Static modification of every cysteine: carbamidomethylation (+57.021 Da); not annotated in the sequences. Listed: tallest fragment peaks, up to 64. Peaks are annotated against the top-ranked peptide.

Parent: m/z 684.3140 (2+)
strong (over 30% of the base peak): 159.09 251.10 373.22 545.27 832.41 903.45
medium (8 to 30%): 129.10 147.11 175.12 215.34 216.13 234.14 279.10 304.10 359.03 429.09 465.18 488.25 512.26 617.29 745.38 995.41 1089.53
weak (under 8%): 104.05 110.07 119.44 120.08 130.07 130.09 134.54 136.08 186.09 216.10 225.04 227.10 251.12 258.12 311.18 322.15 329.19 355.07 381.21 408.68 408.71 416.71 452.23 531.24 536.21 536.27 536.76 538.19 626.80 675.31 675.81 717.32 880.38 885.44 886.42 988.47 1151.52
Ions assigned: y1 = 175.12, y3 = 373.22, y4 = 488.25, y5 = 617.29, y6 = 745.38, y7 = 832.41, y7++ = 416.71, y8 = 903.45, y8++ = 452.23, y9 = 1089.53, y9++ = 545.27, y10++ = 626.80, b2 = 279.10, b3 = 465.18, b4 = 536.21, b7 = 880.38, b8 = 995.41, y8-H2O = 885.44, y8-NH3 = 886.42, y9-H2O++ = 536.27, y9-NH3++ = 536.76, a2 = 251.10, parent-H2O++ = 675.31, internal-SK = 216.13, internal-WA = 258.12, Imm-Y = 136.08, Imm-W = 159.09, parent-H2O++ isotope = 675.81
Peptide call: DYWASKEDPTR
Reliability: high
Alternatives: none close
Modifications: none
Calculated mass: 1366.6153 Da
Share of listed intensity explained: 75%
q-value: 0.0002
Precursor neutral mass: 1366.613 Da

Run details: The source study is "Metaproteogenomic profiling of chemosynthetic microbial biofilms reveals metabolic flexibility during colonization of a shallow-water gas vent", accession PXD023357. Proteins were proteolysed with trypsin.